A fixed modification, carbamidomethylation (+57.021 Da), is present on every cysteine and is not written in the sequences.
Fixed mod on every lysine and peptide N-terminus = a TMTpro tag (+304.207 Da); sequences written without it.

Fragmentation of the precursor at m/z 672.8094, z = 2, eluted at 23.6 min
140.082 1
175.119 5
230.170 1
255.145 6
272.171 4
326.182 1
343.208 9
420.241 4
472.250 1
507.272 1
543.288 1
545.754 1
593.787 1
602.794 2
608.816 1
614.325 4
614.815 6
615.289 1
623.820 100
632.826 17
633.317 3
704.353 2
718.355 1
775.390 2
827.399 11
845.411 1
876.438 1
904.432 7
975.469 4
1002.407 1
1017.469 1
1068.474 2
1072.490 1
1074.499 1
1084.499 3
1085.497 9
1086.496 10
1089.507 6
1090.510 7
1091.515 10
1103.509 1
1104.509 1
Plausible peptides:
1. DSGS(ph)AAEAPR (strong, 95%)
Modified residues: phosphorylation on S4; Chemical formula: C45[13C]7H87N14[15N]2O23P; Share of listed intensity explained: 65%; Bond coverage: 8 of 9; Source protein: SR-related and CTD-associated factor 4 (SCAF4, O95104); Location: 1138-1147; Protein's organism: Homo sapiens
Identified fragments:
y1: 175.12
y2: 272.17
y3: 343.21
y4: 472.25
y5: 543.29
y6: 614.33
b1: 420.24
b2: 507.27
b7: 1002.41
y2-NH3: 255.15
y3-NH3: 326.18
y9-H3PO4: 827.40
b4-H3PO4: 633.32
b5-H3PO4: 704.35
b6-H3PO4: 775.39
b7-H3PO4: 904.43
b8-H3PO4: 975.47
precursor-H3PO4²⁺: 623.82

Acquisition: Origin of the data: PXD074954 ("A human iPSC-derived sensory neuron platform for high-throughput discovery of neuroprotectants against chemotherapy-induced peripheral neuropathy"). The sample was obtained from Homo sapiens. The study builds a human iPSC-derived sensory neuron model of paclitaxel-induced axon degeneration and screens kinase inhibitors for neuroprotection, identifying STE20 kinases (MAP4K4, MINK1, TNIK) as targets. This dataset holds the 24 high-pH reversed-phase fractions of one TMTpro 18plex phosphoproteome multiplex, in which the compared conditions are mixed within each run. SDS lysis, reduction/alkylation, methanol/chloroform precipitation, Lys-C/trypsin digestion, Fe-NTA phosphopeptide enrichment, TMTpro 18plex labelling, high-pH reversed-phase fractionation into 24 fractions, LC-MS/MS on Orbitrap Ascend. Sample conditions: run type: fraction series; extract: Fe-NTA phosphopeptide enrichment; fraction: 17. Enzyme used for proteolysis: trypsin. The measurements used Orbitrap Ascend as the mass spectrometer and HCD for fragmentation.